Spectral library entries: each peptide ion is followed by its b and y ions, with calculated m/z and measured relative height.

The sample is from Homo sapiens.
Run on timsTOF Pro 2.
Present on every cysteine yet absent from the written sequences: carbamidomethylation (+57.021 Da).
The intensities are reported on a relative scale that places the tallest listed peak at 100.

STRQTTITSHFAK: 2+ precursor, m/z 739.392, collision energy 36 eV
218.150 73 y2
345.188 83 b3
365.218 89 y3
473.247 71 b4
502.277 60 y4
574.294 62 b5
589.309 100 y5
675.342 84 b6
690.357 76 y6
788.426 25 b7
803.441 79 y7
889.474 68 b8
1005.536 59 y9
1113.565 73 b10
1260.633 32 b11

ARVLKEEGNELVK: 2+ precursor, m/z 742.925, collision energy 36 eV
440.298 58 b4
568.393 100 b5
697.436 43 b6
788.415 88 y7
826.478 53 b7
883.500 69 b8
1239.669 24 b11

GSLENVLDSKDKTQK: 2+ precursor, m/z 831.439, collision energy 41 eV
258.145 93 b3
501.230 46 b5
619.341 49 y5
834.468 92 y7
1161.647 100 y10

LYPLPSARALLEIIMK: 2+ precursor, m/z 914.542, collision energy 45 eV
391.237 65 y3
504.321 100 y4
1324.762 59 b12
1550.930 72 b14
1551.929 30 y14

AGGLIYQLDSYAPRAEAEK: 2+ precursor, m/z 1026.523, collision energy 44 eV
412.255 57 b5
800.426 100 y7
871.463 92 y8
931.488 66 b9
1018.520 76 b10
1034.526 23 y9
1121.559 45 y10
1181.584 46 b11
1236.585 50 y11
1252.621 28 b12
1349.670 7 y12
1640.792 19 y14

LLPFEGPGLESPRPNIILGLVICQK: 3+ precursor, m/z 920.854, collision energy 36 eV
324.228 99 b3
600.339 49 b5
657.361 45 b6
697.377 87 b13++
810.985 91 y14++
811.435 47 b8
854.501 53 y15++
916.009 100 b17++
919.022 55 y16++
924.519 56 b9
975.564 79 y17++
1052.601 47 y19++
1053.562 52 b10
1081.112 96 y20++
1145.633 42 y21++
1219.167 60 y22++
1267.694 73 y23++

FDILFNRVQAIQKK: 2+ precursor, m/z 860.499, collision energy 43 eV
376.187 6 b3
403.266 100 y3
516.350 57 y4
587.388 64 y5
636.339 44 b5
715.446 55 y6
750.382 24 b6
814.515 38 y7
1005.552 21 b8
1133.610 39 b9
1204.647 46 b10
1317.731 24 b11
1445.790 23 b12

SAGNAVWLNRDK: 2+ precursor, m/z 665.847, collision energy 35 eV
330.141 15 b4
401.178 2 b5
500.246 19 b6
532.284 47 y4
645.368 50 y5
686.326 15 b7
799.410 13 b8
831.447 100 y6
930.516 26 y7
1001.553 18 y8
1115.596 7 y9
1172.617 17 y10
1184.581 18 b11
1243.654 17 y11

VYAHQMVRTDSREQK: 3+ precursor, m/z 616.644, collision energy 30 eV
471.235 43 b4
493.255 60 b8++
510.265 67 y8++
599.294 34 b5
625.320 40 y10++
647.347 40 y5
689.349 100 y11++
730.334 31 b6
757.878 35 y12++
793.397 65 y13++
874.928 34 y14++

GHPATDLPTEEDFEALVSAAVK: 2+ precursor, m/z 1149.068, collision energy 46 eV
388.255 89 y4
579.252 67 b6
692.336 100 b7
1148.522 73 b11
1149.615 48 y11
1263.549 20 b12
1605.801 45 y15

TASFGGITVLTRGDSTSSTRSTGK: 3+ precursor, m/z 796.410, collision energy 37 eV
260.124 68 b3
325.185 27 y6++
412.217 44 y8++
506.257 74 y10++
735.367 49 b8
736.395 49 y7
777.398 100 y15++
823.427 33 y8
826.932 59 y16++
877.456 53 y17++
962.508 46 y19++
991.019 81 y20++
1011.507 32 y10
1064.553 45 y21++
1108.069 52 y22++
1143.588 44 y23++

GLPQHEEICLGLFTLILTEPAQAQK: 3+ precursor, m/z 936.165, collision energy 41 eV
346.208 39 y3
474.267 44 y4
493.269 55 y9++
617.798 48 b11++
642.357 38 y6
674.340 49 b12++
771.400 74 y7
791.368 14 b7
798.398 41 b14++
854.940 44 b15++
872.447 100 y8
911.482 4 b16++
985.531 19 y9
1018.548 65 b18++
1098.615 47 y10
1137.606 42 y20++
1211.699 14 y11
1231.143 53 b22++
1312.747 30 y12

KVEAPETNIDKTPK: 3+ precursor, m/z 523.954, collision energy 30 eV
244.166 33 y2
327.676 43 b6++
345.213 50 y3
351.213 49 y6++
357.213 66 b3
408.235 90 y7++
428.250 53 b4
458.759 46 y8++
473.308 25 y4
491.764 38 b9++
523.280 25 y9++
525.303 60 b5
571.806 95 y10++
588.335 75 y5
607.325 100 y11++
654.346 43 b6
663.849 35 b12++
671.846 41 y12++
701.419 59 y6
721.380 43 y13++
755.393 59 b7
815.462 18 y7
869.436 36 b8
916.510 33 y8
1045.552 16 y9
1097.547 18 b10
1142.605 29 y10
1213.642 9 y11